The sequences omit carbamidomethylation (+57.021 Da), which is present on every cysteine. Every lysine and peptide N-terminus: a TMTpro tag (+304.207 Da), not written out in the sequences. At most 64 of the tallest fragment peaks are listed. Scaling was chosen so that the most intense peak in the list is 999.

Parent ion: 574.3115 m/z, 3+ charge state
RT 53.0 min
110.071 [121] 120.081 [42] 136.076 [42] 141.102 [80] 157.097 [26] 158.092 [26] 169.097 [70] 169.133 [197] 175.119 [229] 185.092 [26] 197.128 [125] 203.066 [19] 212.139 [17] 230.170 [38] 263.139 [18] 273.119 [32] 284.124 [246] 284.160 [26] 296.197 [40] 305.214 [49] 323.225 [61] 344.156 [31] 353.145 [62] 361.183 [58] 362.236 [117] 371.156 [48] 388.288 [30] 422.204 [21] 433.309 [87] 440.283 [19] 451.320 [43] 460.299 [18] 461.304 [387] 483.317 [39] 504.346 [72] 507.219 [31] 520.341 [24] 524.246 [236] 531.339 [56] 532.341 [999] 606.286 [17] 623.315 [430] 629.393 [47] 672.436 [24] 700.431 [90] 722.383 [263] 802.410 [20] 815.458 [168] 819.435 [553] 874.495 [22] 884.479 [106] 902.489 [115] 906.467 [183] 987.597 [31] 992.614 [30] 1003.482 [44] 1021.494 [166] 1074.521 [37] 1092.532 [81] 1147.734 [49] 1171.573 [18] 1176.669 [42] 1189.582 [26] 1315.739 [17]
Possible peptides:
- GVAPADSPVVYADR - 0.99
Mods: only the fixed ones; Error: +0.6 ppm; Share of listed intensity explained: 88%; Cleavages seen: 12 of 13; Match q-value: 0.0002; Source protein: LIM and cysteine-rich domains protein 1 (Lmcd1, Q6AYF2); Residues: 248-261; Protein's organism: Rattus norvegicus
Ion assignments: 175.119 -> y1; 361.183 -> y3; 524.246 -> y4; 623.315 -> y5; 722.383 -> y6; 819.435 -> y7; 906.467 -> y8; 1021.494 -> y9; 1092.532 -> y10; 1189.582 -> y11; 362.236 -> b1; 461.304 -> b2; 532.341 -> b3; 629.393 -> b4; 700.431 -> b5; 815.458 -> b6; 902.489 -> b7; 158.092 -> y1-NH3; 273.119 -> y2-NH3; 344.156 -> y3-NH3; 507.219 -> y4-NH3; 606.286 -> y5-NH3; 802.410 -> y7-NH3; 1003.482 -> y9-H2O; 1074.521 -> y10-H2O; 1171.573 -> y11-H2O; 884.479 -> b7-H2O; 433.309 -> a2; 504.346 -> a3; 672.436 -> a5; 874.495 -> a7; 141.102 -> int AP-CO; 157.097 -> int SP-CO; 169.097 -> int AP; 169.133 -> int PV-CO; 185.092 -> int SP; 197.128 -> int PV; 203.066 -> int DS; 263.139 -> int VY; 284.124 -> int PAD; 284.160 -> int SPV; 296.197 -> int PVV; 371.156 -> int PADS; 136.076 -> immonium Y; 305.214 -> cleaved tag

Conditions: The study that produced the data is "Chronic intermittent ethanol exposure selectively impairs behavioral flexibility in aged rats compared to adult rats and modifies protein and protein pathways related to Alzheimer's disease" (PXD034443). In terms of species, the sample is from Rattus norvegicus. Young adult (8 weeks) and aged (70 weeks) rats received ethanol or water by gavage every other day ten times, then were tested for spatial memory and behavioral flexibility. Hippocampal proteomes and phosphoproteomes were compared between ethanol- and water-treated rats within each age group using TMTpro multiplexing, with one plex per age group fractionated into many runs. Sample conditions: material: hippocampus; time: young adult (8 weeks old at start); tmt mix: ethanol gavage and water gavage rats; fraction: 16. Protease used: trypsin. Tandem mass spectra were obtained on Q Exactive HF.